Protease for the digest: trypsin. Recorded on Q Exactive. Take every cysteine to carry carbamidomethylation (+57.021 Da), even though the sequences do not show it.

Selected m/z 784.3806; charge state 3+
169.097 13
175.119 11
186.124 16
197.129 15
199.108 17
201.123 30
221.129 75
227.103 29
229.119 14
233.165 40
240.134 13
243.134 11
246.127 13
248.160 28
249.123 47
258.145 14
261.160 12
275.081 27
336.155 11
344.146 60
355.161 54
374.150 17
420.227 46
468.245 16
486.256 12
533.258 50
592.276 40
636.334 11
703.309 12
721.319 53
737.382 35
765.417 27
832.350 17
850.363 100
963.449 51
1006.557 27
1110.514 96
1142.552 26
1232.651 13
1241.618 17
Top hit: EKIDPATLCNVFIEEGDCIK [90%]
Modified residues: only the fixed ones
Chemical formula: C101H163N25O35S2
Error: +0.6 ppm
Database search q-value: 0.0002
Stretches of unproven order: E1-K2, I3-D4, P5-N10, G16-D17, C18-K20
Assignments: 850.363 is y7+ | 1110.514 is y9+ | 721.319 is y6+ | 963.449 is y8+ | 420.227 is y3+ | 233.165 is int(FI-CO) | 592.276 is y5+ | 737.382 is b7-H2O+ | 201.123 is int(ID-CO) | 275.081 is int(CN) | 1142.552 is b10+ | 374.150 is int(CNV) | 1241.618 is b11+ | 832.350 is y7-H2O+ | 468.245 is b4-H2O+ | 229.119 is int(ID) | 258.145 is b2+ | 169.097 is int(PA) | 240.134 is b2-H2O+ | 486.256 is b4+ | 703.309 is y6-H2O+ | 261.160 is int(FI) | 636.334 is b6-H2O+ | 243.134 is int(IE)
Probably mixed in: TFSPEQISSMVLTK (2+, m/z 784.41): 248.160 is y2+ | 249.123 is b2+ | 336.155 is b3+ | 765.417 is y7+ | 1006.557 is y9+ | 1232.651 is y11+